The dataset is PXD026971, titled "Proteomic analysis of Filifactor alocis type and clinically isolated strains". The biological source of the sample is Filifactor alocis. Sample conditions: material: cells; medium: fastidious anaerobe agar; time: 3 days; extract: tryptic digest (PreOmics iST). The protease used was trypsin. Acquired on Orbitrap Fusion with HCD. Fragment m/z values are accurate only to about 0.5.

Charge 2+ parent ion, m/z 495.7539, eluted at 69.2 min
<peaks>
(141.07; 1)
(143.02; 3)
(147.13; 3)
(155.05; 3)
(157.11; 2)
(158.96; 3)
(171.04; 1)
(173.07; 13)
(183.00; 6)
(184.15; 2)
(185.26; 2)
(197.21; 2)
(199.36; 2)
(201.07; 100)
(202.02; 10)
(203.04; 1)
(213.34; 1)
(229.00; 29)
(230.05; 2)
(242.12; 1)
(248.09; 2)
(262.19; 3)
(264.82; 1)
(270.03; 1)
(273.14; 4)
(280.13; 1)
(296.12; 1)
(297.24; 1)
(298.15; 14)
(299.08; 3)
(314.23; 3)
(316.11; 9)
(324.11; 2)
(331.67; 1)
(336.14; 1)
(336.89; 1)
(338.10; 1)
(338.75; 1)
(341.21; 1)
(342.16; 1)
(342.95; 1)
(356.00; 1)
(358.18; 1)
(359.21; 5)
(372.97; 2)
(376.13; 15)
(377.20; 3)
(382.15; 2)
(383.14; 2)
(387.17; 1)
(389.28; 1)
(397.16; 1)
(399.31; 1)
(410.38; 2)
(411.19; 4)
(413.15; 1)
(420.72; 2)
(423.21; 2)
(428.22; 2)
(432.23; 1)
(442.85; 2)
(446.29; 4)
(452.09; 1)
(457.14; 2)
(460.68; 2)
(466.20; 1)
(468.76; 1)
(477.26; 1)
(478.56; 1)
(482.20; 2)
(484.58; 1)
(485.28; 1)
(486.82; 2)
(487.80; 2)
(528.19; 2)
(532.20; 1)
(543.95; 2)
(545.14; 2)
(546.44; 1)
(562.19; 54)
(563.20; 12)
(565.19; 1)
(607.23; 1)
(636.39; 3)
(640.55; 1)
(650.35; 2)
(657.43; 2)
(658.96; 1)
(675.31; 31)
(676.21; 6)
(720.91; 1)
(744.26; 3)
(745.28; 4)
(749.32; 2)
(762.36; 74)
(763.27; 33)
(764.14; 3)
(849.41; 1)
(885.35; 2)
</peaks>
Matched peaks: y2+ +SR 262.19, y3+ +N 376.13, y4+ +W 562.19, y5+ +L 675.31, y6+ +S 762.36, b2+ +DL 229.00, b3+ +S 316.11, y1-H2O+ 157.11, y3-NH3+ 359.21, y4-NH3+ 545.14, y6-H2O+ 744.26, y6-NH3+ 745.28, b3-H2O+ 298.15, b4-H2O+ 411.19, a2+ 201.07, prec-H2O++ 486.82, Imm-W 158.96, y3+ isotope 377.20, y4+ isotope 563.20, y5+ isotope 676.21, y6+ isotope 763.27
Peptide candidates:
- DLSLWNSR (confident, 99%)
PTMs: none | Calculated mass: 989.4930 Da | Precursor error: +0.2 ppm | Bond coverage: 5 of 7 | Protein match: UPF0182 protein HMPREF0389_01257 (HMPREF0389_01257, D6GT20) | Protein positions: 789-796 | Order not shown by the fragments: D1-L2, S7-R8